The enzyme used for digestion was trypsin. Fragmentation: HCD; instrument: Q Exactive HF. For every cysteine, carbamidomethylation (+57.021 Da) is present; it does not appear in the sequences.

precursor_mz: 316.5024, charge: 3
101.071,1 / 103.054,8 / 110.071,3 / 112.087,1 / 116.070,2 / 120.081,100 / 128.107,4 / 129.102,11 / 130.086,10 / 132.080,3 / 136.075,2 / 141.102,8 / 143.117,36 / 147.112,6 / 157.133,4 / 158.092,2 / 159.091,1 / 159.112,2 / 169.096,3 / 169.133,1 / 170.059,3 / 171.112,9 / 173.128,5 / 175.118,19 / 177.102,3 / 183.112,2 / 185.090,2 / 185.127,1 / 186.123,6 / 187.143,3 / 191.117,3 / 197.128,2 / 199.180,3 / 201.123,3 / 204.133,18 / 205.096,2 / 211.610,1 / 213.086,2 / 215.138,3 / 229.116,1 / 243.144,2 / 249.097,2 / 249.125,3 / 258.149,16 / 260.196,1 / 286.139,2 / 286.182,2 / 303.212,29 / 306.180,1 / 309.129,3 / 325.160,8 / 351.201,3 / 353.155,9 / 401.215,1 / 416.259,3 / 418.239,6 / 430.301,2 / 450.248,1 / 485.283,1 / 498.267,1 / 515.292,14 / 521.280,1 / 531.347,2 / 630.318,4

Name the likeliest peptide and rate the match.
1) FGIDPDKR: 99%

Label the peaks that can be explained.
175.118 y1
303.212 y2
418.239 y3
515.292 y4
258.149 y4++
630.318 y5
205.096 b2
158.092 y1-NH3
401.215 y3-NH3
498.267 y4-NH3
177.102 a2
143.117 internal GI-CO
171.112 internal GI
185.090 internal DP-CO
201.123 internal ID-CO
213.086 internal DP
229.116 internal ID
286.139 internal GID
112.087 Imm-R-NH3
120.081 Imm-F